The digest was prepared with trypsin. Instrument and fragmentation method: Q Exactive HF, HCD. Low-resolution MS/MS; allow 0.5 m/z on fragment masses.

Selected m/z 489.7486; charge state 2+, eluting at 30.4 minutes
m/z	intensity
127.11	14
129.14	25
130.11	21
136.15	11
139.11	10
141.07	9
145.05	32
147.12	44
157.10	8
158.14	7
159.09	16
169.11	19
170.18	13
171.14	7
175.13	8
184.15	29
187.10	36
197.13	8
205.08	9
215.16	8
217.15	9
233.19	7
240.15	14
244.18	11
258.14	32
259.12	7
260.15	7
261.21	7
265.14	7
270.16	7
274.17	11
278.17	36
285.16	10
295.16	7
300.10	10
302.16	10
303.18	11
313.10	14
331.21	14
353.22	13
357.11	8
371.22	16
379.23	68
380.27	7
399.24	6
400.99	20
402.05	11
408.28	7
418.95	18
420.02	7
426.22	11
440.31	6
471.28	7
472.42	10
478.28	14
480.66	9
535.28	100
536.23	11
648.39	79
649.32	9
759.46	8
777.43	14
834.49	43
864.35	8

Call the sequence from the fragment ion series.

Given a precursor m/z of 489.7486 and a charge of 2+, the neutral mass equals 977.483 Da.

In the y series, reading runs from the C-terminus and begins at water plus a proton (19.018):
y1 147.12: +128.10 = K/Q
y2 278.17: +131.05 = M
y3 379.23: +101.06 = T
y4 478.28: +99.05 = V
y5 535.28: +57.00 = G
y6 648.39: +113.11 = L/I
y7 777.43: +129.04 = E
y8 834.49: +57.06 = G
What remains between the final y ion and the whole peptide (MH+)? 144.00 = possibly G + S

b ladder from the N-terminus, baseline proton = 1.007:
b2 145.05: +144.04 = possibly G + S
b(n) 331.21: +186.16 = possibly W, or A + D, or E + G, or S + V

The steps fix (144.04 Da)GELGVTM(K/Q), where a mass stands for residues that they leave open. L = Leu or Ile.

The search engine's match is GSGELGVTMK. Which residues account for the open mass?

- GS: calculated 144.053, observed 144.04
Calculated mass 977.485 Da; observed 977.483 Da.

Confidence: near certain, 99%
Ions assigned: {"147.12": "y1", "278.17": "y2", "379.23": "y3", "478.28": "y4", "535.28": "y5", "648.39": "y6", "777.43": "y7", "834.49": "y8", "145.05": "b2", "331.21": "b4", "129.14": "y1-H2O", "260.15": "y2-H2O", "759.46": "y7-H2O", "127.11": "b2-H2O", "184.15": "b3-H2O", "313.10": "b4-H2O", "426.22": "b5-H2O", "303.18": "a4", "480.66": "parent-H2O²⁺", "380.27": "y3 isotope", "536.23": "y5 isotope", "649.32": "y6 isotope"}